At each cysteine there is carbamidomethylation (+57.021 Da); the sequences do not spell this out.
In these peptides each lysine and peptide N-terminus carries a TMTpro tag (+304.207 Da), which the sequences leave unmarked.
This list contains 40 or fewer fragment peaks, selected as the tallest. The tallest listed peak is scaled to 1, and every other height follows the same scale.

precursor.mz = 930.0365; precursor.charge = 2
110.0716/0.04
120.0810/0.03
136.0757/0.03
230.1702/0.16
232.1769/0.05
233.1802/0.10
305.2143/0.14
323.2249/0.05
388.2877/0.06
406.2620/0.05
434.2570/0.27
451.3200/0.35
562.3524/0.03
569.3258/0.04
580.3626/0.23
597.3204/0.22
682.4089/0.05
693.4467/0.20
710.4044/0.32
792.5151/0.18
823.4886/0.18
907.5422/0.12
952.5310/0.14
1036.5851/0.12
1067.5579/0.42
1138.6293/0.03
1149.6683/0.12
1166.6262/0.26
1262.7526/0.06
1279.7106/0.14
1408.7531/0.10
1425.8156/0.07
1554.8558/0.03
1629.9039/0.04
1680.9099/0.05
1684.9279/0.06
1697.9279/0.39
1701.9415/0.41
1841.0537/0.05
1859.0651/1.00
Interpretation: EYLLEDVIEK
Certainty: high
Mods: only the fixed ones
Elemental formula: C73[13C]14H141N13[15N]4O26
Monoisotopic mass: 1858.0585 Da
Intensity explained: 76%
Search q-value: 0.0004
Taxon: Python bivittatus
Measured neutral mass: 1858.058 Da
Order not shown by the fragments: none
Identified fragments:
m/z 1859.0651: precursor
m/z 1067.5579: b6
m/z 451.3200: y1
m/z 710.4044: b3
m/z 434.2570: b1
m/z 1166.6262: b7
m/z 580.3626: y2
m/z 597.3204: b2
m/z 693.4467: y3
m/z 792.5151: y4
m/z 823.4886: b4
m/z 952.5310: b5
m/z 1279.7106: b8
m/z 305.2143: intact tag
m/z 1036.5851: y6
m/z 907.5422: y5
m/z 1149.6683: y7
m/z 1408.7531: b9
m/z 1425.8156: y9
m/z 1262.7526: y8
m/z 682.4089: a3
m/z 406.2620: a1
m/z 569.3258: a2
m/z 562.3524: y2-H2O
m/z 1138.6293: a7
m/z 136.0757: imm Y

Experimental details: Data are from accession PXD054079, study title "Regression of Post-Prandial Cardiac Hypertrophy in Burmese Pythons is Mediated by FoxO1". organism=Python bivittatus. The sample: material: heart ventricle tissue; mixed: pooled feeding timepoints (TMT multiplex). The peptides result from digestion with trypsin. Run on Q Exactive HF-X. Multiply charged fragments may be listed at their singly charged m/z, since the data were charge-deconvoluted.